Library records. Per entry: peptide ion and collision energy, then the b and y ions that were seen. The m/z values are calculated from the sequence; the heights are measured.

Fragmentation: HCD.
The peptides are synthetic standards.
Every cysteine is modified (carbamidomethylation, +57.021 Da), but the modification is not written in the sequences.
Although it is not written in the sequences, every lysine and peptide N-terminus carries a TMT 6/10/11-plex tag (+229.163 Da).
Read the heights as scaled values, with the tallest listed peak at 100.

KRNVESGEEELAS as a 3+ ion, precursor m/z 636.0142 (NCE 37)
106.050 (10) [y1]
177.087 (18) [y2]
372.268 (1) [b2(2+)]
429.290 (1) [b3(2+)]
478.824 (2) [b4(2+)]
543.345 (9) [b5(2+)]
586.861 (2) [b6(2+)]
615.372 (4) [b7(2+)]
679.893 (26) [b8(2+)]
744.415 (53) [b9(2+)]
808.936 (100) [b10(2+)]
865.478 (9) [b11(2+)]

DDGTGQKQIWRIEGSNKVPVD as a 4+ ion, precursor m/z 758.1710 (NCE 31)
330.166 (100) [y3]
460.224 (100) [b2]
662.698 (50) [b13(3+)]
701.391 (50) [b9(2+)]
857.487 (50) [y19(3+)]
900.839 (50) [b18(3+)]

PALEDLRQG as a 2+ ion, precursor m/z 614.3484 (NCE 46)
204.098 (14) [y2]
327.223 (5) [b1]
360.199 (7) [y3]
398.260 (39) [b2]
473.283 (100) [y4]
511.344 (25) [b3]
588.310 (6) [y5]
640.387 (11) [b4]
755.414 (40) [b5]
868.498 (3) [b6]
901.474 (3) [y8]

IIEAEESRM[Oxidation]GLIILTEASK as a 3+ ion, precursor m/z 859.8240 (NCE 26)
343.254 (100) [b1]
376.276 (87) [y1]
456.338 (40) [b2]
463.308 (60) [y2]
534.345 (60) [y3]
579.322 (20) [b8(2+)]
585.381 (37) [b3]
656.418 (17) [b4]
663.387 (43) [y4]
737.892 (10) [b11(2+)]
764.435 (67) [y5]
785.461 (30) [b5]
794.434 (17) [b12(2+)]
832.484 (43) [y13(2+)]
850.976 (23) [b13(2+)]
877.519 (50) [y6]
907.518 (10) [b14(2+)]
914.503 (50) [b6]
990.603 (53) [y7]
1022.564 (10) [b16(2+)]
1058.082 (7) [b17(2+)]
1061.567 (7) [y17(2+)]
1101.598 (10) [b18(2+)]
1118.109 (27) [y18(2+)]
1157.636 (10) [b8]

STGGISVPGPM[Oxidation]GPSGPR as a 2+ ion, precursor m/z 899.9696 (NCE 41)
175.119 (12) [y1]
272.172 (11) [y2]
317.202 (36) [b1]
329.193 (23) [y3]
416.225 (3) [y4]
418.250 (17) [b2]
475.271 (17) [b3]
513.278 (13) [y5]
532.293 (58) [b4]
570.299 (30) [y6]
645.377 (51) [b5]
691.348 (1) [y15(2+)]
732.409 (100) [b6]
831.477 (37) [b7]
871.409 (2) [y9]
928.530 (2) [b8]
968.462 (3) [y10]
985.552 (10) [b9]